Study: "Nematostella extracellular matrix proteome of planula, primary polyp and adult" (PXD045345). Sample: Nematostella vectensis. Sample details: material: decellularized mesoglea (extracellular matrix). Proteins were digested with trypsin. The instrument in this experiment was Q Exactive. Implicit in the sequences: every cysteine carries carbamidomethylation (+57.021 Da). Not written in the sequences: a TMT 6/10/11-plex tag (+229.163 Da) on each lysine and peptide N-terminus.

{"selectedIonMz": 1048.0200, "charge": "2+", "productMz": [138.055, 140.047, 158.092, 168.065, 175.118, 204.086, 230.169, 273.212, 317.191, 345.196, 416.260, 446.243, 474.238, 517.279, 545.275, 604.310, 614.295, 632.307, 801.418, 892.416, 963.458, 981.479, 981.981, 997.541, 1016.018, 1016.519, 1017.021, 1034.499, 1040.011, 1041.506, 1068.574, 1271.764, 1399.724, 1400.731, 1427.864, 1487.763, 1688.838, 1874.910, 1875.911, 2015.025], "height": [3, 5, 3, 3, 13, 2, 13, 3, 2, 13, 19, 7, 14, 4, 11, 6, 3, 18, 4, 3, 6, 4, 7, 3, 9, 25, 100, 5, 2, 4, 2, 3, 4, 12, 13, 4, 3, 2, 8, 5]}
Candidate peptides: {"DEASPYAAM(+15.99)LAAQDVAAR": "very high"}
Mods: oxidation on M9 | Elemental formula: C86[13C]4H144N23[15N]O31S | Theoretical neutral mass: 2094.0255 Da | Mass error: -0.0 ppm | Bonds covered: 11 of 17 | Protein match: 40S ribosomal protein S14 (NEMVEDRAFT_v1g165664, A7S2J5) | Position in protein: 69-86 | Neutral mass: 2094.025 Da
Interpreted peaks: y1 = 175.118, y3 = 317.191, y4 = 416.260, y8 = 801.418, b1 = 345.196, b2 = 474.238, b3 = 545.275, b4 = 632.307, b6 = 892.416, b7 = 963.458, b8 = 1034.499, y1-NH3 = 158.092, y10-CH4SO = 997.541, y11-CH4SO = 1068.574, y14-CH4SO = 1399.724, b4-H2O = 614.295, a2 = 446.243, a3 = 517.279, a4 = 604.310, parent-CH4SO(2+) = 1016.018, intact tag = 230.169